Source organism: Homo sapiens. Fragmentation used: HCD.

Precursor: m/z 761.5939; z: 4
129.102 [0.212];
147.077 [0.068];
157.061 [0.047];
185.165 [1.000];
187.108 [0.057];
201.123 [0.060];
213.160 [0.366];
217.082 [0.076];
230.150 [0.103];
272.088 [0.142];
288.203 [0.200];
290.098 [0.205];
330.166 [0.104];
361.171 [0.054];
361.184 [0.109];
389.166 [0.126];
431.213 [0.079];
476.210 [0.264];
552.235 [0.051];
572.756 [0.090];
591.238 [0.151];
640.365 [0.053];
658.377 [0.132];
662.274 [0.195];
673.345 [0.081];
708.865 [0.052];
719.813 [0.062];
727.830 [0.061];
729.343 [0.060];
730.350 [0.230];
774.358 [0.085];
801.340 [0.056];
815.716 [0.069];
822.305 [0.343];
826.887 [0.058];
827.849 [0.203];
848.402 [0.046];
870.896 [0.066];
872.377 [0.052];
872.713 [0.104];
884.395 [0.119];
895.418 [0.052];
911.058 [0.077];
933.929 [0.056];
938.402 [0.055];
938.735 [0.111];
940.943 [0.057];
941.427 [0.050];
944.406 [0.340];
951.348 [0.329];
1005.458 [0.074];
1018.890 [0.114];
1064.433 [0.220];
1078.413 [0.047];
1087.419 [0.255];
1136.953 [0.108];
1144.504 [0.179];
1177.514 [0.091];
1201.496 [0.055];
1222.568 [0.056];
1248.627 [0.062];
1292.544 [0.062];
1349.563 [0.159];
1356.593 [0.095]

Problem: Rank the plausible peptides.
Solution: LVTDLTKVHTEC(cam)C(cam)HGDLLEC(cam)ADDRAD
ID confidence: confident
Also possible: -

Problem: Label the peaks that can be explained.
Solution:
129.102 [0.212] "none";
147.077 [0.068] "none";
157.061 [0.047] "none";
185.165 [1.000] "a2";
187.108 [0.057] "none";
201.123 [0.060] "int. VT";
213.160 [0.366] "b2";
217.082 [0.076] "int. TD";
230.150 [0.103] "int. TK";
272.088 [0.142] "none";
288.203 [0.200] "none";
290.098 [0.205] "none";
330.166 [0.104] "int. TDL";
361.171 [0.054] "none";
361.184 [0.109] "y3";
389.166 [0.126] "none";
431.213 [0.079] "int. TDLT";
476.210 [0.264] "y4";
552.235 [0.051] "none";
572.756 [0.090] "none";
591.238 [0.151] "y5";
640.365 [0.053] "none";
658.377 [0.132] "none";
662.274 [0.195] "y6";
673.345 [0.081] "none";
708.865 [0.052] "none";
719.813 [0.062] "none";
727.830 [0.061] "none";
729.343 [0.060] "none";
730.350 [0.230] "none";
774.358 [0.085] "none";
801.340 [0.056] "none";
815.716 [0.069] "none";
822.305 [0.343] "y7";
826.887 [0.058] "none";
827.849 [0.203] "none";
848.402 [0.046] "none";
870.896 [0.066] "none";
872.377 [0.052] "y22^3+";
872.713 [0.104] "y22^3+ 13C";
884.395 [0.119] "none";
895.418 [0.052] "none";
911.058 [0.077] "none";
933.929 [0.056] "b16^2+";
938.402 [0.055] "none";
938.735 [0.111] "none";
940.943 [0.057] "none";
941.427 [0.050] "none";
944.406 [0.340] "y24^3+";
951.348 [0.329] "y8";
1005.458 [0.074] "none";
1018.890 [0.114] "y17^2+";
1064.433 [0.220] "y9";
1078.413 [0.047] "y18-H2O^2+";
1087.419 [0.255] "y18^2+";
1136.953 [0.108] "y19^2+";
1144.504 [0.179] "none";
1177.514 [0.091] "y10";
1201.496 [0.055] "none";
1222.568 [0.056] "none";
1248.627 [0.062] "none";
1292.544 [0.062] "y11";
1349.563 [0.159] "y12";
1356.593 [0.095] "none"